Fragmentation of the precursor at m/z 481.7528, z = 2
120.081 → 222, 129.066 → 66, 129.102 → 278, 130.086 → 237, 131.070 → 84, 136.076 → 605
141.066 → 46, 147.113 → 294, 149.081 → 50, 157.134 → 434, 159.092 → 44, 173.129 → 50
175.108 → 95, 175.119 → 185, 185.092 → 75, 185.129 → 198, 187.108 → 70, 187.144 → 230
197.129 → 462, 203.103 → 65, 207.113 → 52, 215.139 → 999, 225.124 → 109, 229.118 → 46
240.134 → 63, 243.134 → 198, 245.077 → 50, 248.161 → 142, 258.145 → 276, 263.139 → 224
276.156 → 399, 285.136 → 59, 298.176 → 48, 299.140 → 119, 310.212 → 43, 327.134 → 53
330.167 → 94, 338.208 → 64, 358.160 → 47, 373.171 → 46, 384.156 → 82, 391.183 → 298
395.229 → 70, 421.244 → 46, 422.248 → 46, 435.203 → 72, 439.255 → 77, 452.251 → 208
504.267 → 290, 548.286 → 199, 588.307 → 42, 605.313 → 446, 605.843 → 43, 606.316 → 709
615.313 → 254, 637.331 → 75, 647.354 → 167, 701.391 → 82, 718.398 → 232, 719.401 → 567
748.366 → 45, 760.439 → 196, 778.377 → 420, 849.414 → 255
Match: LAYYGFTK [confident]
PTMs: none | Precursor error: +0.1 ppm | Backbone bonds with an ion: 7 of 7 | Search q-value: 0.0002 | Protein: Meiosis regulator and mRNA stability factor 1 (MARF1, Q9Y4F3) | Species: Homo sapiens | Residues whose order the peaks leave open: none
What each peak is:
120.081 → 222 = immonium F, 129.066 → 66 = ?, 129.102 → 278 = y(1)-H2O+, 130.086 → 237 = y(1)-NH3+, 131.070 → 84 = ?, 136.076 → 605 = immonium Y
141.066 → 46 = ?, 147.113 → 294 = y(1)+, 149.081 → 50 = ?, 157.134 → 434 = a(2)+, 159.092 → 44 = ?, 173.129 → 50 = ?
175.108 → 95 = ?, 175.119 → 185 = ?, 185.092 → 75 = ?, 185.129 → 198 = b(2)+, 187.108 → 70 = ?, 187.144 → 230 = ?
197.129 → 462 = ?, 203.103 → 65 = ?, 207.113 → 52 = ?, 215.139 → 999 = ?, 225.124 → 109 = ?, 229.118 → 46 = ?
240.134 → 63 = ?, 243.134 → 198 = ?, 245.077 → 50 = ?, 248.161 → 142 = y(2)+, 258.145 → 276 = ?, 263.139 → 224 = ?
276.156 → 399 = ?, 285.136 → 59 = ?, 298.176 → 48 = ?, 299.140 → 119 = ?, 310.212 → 43 = ?, 327.134 → 53 = ?
330.167 → 94 = ?, 338.208 → 64 = ?, 358.160 → 47 = ?, 373.171 → 46 = ?, 384.156 → 82 = internal-YYG, 391.183 → 298 = ?
395.229 → 70 = y(3)+, 421.244 → 46 = ?, 422.248 → 46 = ?, 435.203 → 72 = ?, 439.255 → 77 = ?, 452.251 → 208 = y(4)+
504.267 → 290 = ?, 548.286 → 199 = ?, 588.307 → 42 = ?, 605.313 → 446 = ?, 605.843 → 43 = ?, 606.316 → 709 = ?
615.313 → 254 = y(5)+, 637.331 → 75 = ?, 647.354 → 167 = ?, 701.391 → 82 = ?, 718.398 → 232 = ?, 719.401 → 567 = ?
748.366 → 45 = ?, 760.439 → 196 = ?, 778.377 → 420 = y(6)+, 849.414 → 255 = y(7)+
Another precursor seems to contribute: ELLTLDEK (2+), giving b(2)+ = 243.134 | y(2)+ = 276.156 | y(3)+ = 391.183 | y(4)+ = 504.267 | y(5)+ = 605.313 | y(6)+ = 718.398

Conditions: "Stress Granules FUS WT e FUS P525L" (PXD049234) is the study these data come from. The sample originates from Homo sapiens. Sample details: material: stress granule immunoprecipitate; genotype: FUS P525L; treatment: anti-GFP pull-down (GFP-G3BP1); stress: sodium arsenite 0.5 mM. Peptides were produced with trypsin as the protease. Acquired on Orbitrap Exploris 480 with HCD.